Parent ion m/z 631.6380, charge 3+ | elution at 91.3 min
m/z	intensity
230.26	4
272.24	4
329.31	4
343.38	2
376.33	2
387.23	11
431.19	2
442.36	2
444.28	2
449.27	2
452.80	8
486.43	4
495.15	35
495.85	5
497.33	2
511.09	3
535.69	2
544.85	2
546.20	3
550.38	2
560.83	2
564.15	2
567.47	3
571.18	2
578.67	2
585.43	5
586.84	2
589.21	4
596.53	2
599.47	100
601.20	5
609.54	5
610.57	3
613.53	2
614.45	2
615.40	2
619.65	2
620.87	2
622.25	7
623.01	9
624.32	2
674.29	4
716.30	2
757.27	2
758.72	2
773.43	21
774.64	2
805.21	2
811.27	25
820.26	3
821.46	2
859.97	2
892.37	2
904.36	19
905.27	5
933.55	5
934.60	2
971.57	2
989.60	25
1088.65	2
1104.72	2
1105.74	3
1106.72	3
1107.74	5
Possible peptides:
1) (tmt)-GQGLMGMPSMQDQQR | 99%
Modifications: a TMT 6/10/11-plex tag on the N-terminus
Calculated monoisotopic mass: 1891.8906 Da
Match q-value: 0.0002
Protein match: Calcium load-activated calcium channel (PAPYR_5230, A0ABQ8UKJ5)
Residues: 166-180
Species: Paratrimastix pyriformis
Precursor neutral mass: 1891.892 Da
Annotation:
495.15: y8 2+
989.60: y8
773.43: b6
904.36: b7
387.23: a2 or b6 2+
452.80: b7 2+
585.43: b4
905.27: b7 13C
589.21: y10 2+
546.20: y4
716.30: b5

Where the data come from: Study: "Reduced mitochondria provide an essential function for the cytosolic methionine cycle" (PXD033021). Sample: Paratrimastix pyriformis. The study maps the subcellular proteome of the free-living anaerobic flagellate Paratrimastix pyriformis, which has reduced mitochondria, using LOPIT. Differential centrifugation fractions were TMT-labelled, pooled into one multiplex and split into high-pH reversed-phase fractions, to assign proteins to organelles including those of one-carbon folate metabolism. Proteins were subjected to digestion with trypsin. Setup: Orbitrap Fusion, CID. Fragment masses are of low resolution, good to about 0.5 m/z.